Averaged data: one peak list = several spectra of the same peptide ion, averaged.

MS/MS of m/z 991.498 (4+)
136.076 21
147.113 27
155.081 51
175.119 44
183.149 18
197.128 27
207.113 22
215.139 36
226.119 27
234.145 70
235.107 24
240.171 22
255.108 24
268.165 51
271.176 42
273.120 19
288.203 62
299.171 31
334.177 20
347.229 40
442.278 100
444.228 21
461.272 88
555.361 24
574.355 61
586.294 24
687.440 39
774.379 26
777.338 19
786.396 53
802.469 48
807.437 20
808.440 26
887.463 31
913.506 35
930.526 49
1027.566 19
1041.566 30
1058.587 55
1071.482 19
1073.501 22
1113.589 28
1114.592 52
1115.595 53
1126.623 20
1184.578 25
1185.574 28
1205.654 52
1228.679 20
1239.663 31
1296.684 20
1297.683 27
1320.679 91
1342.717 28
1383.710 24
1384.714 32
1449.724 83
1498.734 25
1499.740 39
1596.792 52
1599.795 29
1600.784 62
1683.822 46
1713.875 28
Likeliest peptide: AVGLHDDVVGLC(cam)FQGAVSRIGGASFEDFQQDLLNLSK 90%
Matched intensity: 38%
Bond coverage: 14 of 36
Protein match: Glutamate synthase [NADPH] large chain (gltB, P09831)
Species: Escherichia coli
Ions assigned:
* 147.113 = y1
* 234.145 = y2
* 273.120 = int GGAS
* 299.171 = int IGGA
* 347.229 = y3
* 461.272 = y4
* 574.355 = y5
* 687.440 = y6
* 802.469 = y7
* 913.506 = y8-NH3
* 930.526 = y8
* 1041.566 = y9-NH3
* 1058.587 = y9
* 1205.654 = y10
* 1320.679 = y11
* 1449.724 = y12
* 1596.792 = y13
* 1683.822 = y14

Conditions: This sample is of Escherichia coli origin. Ion dissociation was performed by HCD.